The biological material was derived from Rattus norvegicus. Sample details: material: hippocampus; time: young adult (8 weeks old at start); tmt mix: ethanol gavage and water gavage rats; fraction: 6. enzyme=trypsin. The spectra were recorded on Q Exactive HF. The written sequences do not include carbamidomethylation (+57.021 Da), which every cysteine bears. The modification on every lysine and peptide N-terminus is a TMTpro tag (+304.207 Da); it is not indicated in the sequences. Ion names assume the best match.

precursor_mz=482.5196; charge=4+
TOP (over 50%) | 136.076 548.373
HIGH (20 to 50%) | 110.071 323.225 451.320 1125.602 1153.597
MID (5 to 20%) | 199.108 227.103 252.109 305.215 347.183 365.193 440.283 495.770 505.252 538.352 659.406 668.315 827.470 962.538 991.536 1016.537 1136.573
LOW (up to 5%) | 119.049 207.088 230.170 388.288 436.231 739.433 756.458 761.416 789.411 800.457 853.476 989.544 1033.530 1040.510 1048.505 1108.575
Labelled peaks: {"451.320": "y1 +K", "548.373": "y2 +P", "827.470": "b5", "495.770": "b6^2+ +Y", "1153.597": "b7 +Y", "659.406": "y3-H2O", "756.458": "y4-H2O", "1136.573": "b7-NH3", "1125.602": "a7", "199.108": "internal PE-CO", "227.103": "internal PE", "110.071": "imm(H)", "136.076": "imm(Y)", "305.215": "intact tag"}
ID: HNLASYYPEPK [confident]
PTMs: only the fixed ones
Molecular formula: C77[13C]14H137N17[15N]4O24
Calculated monoisotopic mass: 1926.0496 Da
Error: -0.2 ppm
Backbone bonds with an ion: 5 of 10
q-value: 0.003